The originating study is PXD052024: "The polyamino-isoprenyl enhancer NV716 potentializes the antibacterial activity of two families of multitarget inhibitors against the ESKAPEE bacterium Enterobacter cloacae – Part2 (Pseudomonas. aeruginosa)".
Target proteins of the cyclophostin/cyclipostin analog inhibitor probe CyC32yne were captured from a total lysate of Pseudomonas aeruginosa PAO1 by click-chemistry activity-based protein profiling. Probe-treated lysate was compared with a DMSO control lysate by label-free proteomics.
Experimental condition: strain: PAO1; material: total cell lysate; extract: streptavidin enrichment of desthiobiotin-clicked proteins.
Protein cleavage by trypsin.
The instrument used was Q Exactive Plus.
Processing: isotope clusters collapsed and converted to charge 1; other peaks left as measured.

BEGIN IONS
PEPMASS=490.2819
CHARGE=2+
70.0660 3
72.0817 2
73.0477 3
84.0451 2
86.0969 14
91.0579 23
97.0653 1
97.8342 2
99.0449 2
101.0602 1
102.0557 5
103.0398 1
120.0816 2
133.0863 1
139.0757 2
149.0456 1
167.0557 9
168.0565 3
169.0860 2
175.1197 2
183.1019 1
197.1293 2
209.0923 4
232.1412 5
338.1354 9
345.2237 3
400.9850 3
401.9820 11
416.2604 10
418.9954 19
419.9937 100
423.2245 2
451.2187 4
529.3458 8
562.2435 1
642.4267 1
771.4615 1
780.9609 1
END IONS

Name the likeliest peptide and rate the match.
(-17.03)-QPELLALGR
Certainty: 99%

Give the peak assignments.
imm. L/I at 86.0969; y4 at 416.2604; b3 at 338.1354; y5 at 529.3458; imm. E at 102.0557; y2 at 232.1412; b2 at 209.0923; b4 at 451.2187; imm. P at 70.0660; y3 at 345.2237; a1 at 84.0451; y1 at 175.1197; a4 at 423.2245; y7 at 771.4615; y6 at 642.4267